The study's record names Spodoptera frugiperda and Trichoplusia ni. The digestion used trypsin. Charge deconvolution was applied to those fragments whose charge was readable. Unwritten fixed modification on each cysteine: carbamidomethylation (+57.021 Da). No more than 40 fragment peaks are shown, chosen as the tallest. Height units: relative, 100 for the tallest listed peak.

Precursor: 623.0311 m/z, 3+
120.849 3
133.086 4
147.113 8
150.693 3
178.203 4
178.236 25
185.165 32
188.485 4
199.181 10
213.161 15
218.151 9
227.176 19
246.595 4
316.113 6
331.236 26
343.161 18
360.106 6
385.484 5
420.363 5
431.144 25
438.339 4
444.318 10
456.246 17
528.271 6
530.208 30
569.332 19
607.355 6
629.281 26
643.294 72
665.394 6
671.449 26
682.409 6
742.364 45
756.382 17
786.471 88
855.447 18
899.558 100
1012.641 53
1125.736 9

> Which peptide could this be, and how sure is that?
IVDDEAVLLLDNLLLAK
How sure: 99%

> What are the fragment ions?
147.113 is y1 +K; 218.151 is y2 +A; 331.236 is y3 +L; 444.318 is y4 +L; 671.449 is y6 +NL; 786.471 is y7 +D; 899.558 is y8 +L; 1012.641 is y9 +L; 1125.736 is y10 +L; 213.161 is b2 +IV; 643.294 is b6; 742.364 is b7 +V; 855.447 is b8 +L; 185.165 is a2; 199.181 is internal-LL-CO; 227.176 is internal-LL; 316.113 is internal-DEA; 343.161 is internal-LDN; 360.106 is internal-DDE; 431.144 is internal-DDEA; 456.246 is internal-LLDN

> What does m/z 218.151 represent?
Ion y2 is the peak at m/z 218.151: the last 2 residues (AK), charge 1+.